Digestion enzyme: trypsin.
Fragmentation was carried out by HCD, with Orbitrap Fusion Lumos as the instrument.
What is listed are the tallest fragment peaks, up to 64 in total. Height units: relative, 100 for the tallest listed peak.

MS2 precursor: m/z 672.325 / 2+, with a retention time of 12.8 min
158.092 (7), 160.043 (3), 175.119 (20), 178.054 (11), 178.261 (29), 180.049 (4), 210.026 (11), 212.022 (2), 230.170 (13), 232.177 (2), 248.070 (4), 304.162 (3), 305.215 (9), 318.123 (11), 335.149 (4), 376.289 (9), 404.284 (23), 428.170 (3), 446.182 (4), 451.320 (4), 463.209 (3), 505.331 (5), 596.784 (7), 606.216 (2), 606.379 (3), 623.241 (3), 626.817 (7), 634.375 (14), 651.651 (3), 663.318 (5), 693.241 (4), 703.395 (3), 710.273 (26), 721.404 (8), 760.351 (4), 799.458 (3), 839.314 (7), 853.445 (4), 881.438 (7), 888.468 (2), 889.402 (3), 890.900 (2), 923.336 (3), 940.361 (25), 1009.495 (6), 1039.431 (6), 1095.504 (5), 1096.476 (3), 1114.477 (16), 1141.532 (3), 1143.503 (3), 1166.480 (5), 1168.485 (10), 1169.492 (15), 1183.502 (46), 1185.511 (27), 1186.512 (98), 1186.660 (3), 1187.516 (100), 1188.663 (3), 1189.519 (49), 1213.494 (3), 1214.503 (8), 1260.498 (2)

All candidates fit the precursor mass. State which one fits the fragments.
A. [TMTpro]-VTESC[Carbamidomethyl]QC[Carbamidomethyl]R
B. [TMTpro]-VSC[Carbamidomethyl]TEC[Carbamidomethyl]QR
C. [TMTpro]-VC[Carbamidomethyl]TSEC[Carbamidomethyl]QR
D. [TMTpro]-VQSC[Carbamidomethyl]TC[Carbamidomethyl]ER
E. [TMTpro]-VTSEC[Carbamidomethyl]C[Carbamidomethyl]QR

A: [TMTpro]-VTESC[Carbamidomethyl]QC[Carbamidomethyl]R. Tally of matched b and y ions: 13 for A, 5 for B, 5 for C, 4 for D and 9 for E.

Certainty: 99%
Fragment ions: 710.273 (y5); 940.361 (y7); 404.284 (b1); 175.119 (y1); 634.375 (b3); 318.123 (y2-NH3); 305.215 (cleaved tag); 376.289 (a1); 721.404 (b4); 158.092 (y1-NH3); 881.438 (b5); 839.314 (y6); 1009.495 (b6); 505.331 (b2); 663.318 (precursor-H2O^2); 335.149 (y2); 693.241 (y5-NH3); 853.445 (a5); 446.182 (y3-NH3); 606.379 (a3); 623.241 (y4); 703.395 (b4-H2O); 463.209 (y3); 923.336 (y7-NH3); 606.216 (y4-NH3)